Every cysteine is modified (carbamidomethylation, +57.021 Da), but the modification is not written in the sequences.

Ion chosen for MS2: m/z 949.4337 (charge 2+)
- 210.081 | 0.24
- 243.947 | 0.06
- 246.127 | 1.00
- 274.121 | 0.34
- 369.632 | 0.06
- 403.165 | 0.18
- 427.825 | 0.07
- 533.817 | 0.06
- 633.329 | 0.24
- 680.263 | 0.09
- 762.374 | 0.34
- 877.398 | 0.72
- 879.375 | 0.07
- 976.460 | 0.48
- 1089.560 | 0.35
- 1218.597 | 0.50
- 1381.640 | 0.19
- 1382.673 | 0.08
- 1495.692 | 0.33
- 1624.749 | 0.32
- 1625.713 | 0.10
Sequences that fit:
1. CIENYELVDEGGSGTVR (confident)
PTMs: only the fixed ones
Elemental formula: C78H124N22O31S
Bond coverage: 9 of 16
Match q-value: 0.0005
Protein: Ferredoxin--NADP reductase (petH, P31973)
Location: 127-143
Observed mass: 1896.853 Da
Annotated peaks: 246.13 (a2) | 274.12 (b2) | 403.17 (b3) | 633.33 (y7) | 680.26 (b5) | 762.37 (y8) | 877.40 (y9) | 976.46 (y10) | 1089.56 (y11) | 1218.60 (y12) | 1381.64 (y13) | 1495.69 (y14) | 1624.75 (y15)

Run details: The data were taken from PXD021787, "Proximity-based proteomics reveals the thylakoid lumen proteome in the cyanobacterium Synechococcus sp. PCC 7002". The study covers Synechococcus sp. and Picosynechococcus sp. PCC 7002. Recorded for this sample: strain: PCC 7002; material: cells; medium: A+ medium, 37 °C, continuous light; treatment: biotin-phenol 2.5 mM 30 min then H2O2 10 mM 1 min (APEX2 labelling); extract: streptavidin enrichment of biotinylated proteins, on-bead trypsin digest. Digestion enzyme: trypsin. The instrument was Q Exactive HF-X. Charge deconvolution was applied to those fragments whose charge was readable.